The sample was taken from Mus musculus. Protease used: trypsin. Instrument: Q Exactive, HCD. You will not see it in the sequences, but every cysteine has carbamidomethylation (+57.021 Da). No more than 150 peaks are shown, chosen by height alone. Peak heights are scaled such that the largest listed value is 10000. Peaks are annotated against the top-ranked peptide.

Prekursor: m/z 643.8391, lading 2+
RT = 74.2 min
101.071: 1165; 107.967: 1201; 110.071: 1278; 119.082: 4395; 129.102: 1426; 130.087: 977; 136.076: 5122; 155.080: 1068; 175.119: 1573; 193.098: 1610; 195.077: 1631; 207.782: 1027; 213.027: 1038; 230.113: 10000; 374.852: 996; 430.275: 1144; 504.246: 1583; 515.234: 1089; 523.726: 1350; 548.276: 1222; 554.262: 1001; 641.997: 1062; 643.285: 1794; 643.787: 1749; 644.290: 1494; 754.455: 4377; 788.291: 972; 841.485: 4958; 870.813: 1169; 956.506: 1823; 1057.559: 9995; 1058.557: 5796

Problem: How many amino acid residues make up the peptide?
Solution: Peptide length = 12 residues.

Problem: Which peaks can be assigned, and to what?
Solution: 101.07 is immonium Q; 175.12 is y1+; 230.11 is b2+; 430.28 is y4+; 754.46 is y7+; 841.49 is y8+; 956.51 is y9+; 1057.56 is y10+; 1058.56 is y10+ 13C

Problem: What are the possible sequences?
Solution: TQTDSPLNGVVR - confident